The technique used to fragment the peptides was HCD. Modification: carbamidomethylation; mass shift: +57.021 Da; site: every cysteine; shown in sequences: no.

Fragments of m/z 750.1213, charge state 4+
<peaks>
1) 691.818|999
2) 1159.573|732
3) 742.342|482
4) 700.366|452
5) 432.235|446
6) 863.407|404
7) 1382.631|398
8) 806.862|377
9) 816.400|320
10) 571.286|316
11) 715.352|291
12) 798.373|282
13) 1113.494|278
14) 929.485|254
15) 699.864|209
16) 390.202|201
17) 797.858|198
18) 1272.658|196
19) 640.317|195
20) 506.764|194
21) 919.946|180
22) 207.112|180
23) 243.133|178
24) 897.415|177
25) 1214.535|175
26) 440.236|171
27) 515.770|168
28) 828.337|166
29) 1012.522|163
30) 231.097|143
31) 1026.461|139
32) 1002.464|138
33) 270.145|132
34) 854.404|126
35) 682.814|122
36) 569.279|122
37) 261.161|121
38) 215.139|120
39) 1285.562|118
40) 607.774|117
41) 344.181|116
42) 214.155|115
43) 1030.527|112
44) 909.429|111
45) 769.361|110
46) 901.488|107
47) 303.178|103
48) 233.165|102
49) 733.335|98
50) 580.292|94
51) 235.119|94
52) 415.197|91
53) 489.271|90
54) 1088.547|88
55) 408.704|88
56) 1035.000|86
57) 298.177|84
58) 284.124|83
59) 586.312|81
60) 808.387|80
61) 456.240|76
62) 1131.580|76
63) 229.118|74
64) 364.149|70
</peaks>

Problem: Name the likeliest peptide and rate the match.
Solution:
  RFQPGETLTEILETPATSEQEAEHQR (99%)

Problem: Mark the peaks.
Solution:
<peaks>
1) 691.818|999 y_12 2+
2) 1159.573|732 b_10
3) 742.342|482 y_13 2+
4) 700.366|452 ?
5) 432.235|446 b_3
6) 863.407|404 y_15 2+
7) 1382.631|398 y_12
8) 806.862|377 y_14 2+
9) 816.400|320 b_7
10) 571.286|316 b_10-H2O 2+
11) 715.352|291 b_6
12) 798.373|282 ?
13) 1113.494|278 y_9
14) 929.485|254 b_8
15) 699.864|209 ?
16) 390.202|201 ?
17) 797.858|198 y_14-H2O 2+
18) 1272.658|196 b_11
19) 640.317|195 y_5
20) 506.764|194 b_9-H2O 2+
21) 919.946|180 y_16 2+
22) 207.112|180 ?
23) 243.133|178 internal-EI
24) 897.415|177 y_7
25) 1214.535|175 y_10
26) 440.236|171 y_3
27) 515.770|168 b_9 2+
28) 828.337|166 ?
29) 1012.522|163 b_9-H2O
30) 231.097|143 internal-ET
31) 1026.461|139 y_8
32) 1002.464|138 ?
33) 270.145|132 internal-TPA
34) 854.404|126 y_15-H2O 2+
35) 682.814|122 y_12-H2O 2+
36) 569.279|122 y_4
37) 261.161|121 ?
38) 215.139|120 internal-TL
39) 1285.562|118 ?
40) 607.774|117 y_10 2+
41) 344.181|116 internal-ETL
42) 214.155|115 ?
43) 1030.527|112 b_9
44) 909.429|111 ?
45) 769.361|110 y_6
46) 901.488|107 a_8
47) 303.178|103 y_2
48) 233.165|102 ?
49) 733.335|98 y_13-H2O 2+
50) 580.292|94 b_10 2+
51) 235.119|94 ?
52) 415.197|91 ?
53) 489.271|90 ?
54) 1088.547|88 ?
55) 408.704|88 b_7 2+
56) 1035.000|86 y_18 2+
57) 298.177|84 ?
58) 284.124|83 internal-PGE
59) 586.312|81 b_5
60) 808.387|80 ?
61) 456.240|76 b_8-H2O 2+
62) 1131.580|76 a_10
63) 229.118|74 ?
64) 364.149|70 ?
</peaks>

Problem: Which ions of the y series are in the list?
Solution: y2, y3, y4, y5, y6, y7, y8, y9, y10, y12, y13, y14, y15, y16 and y18.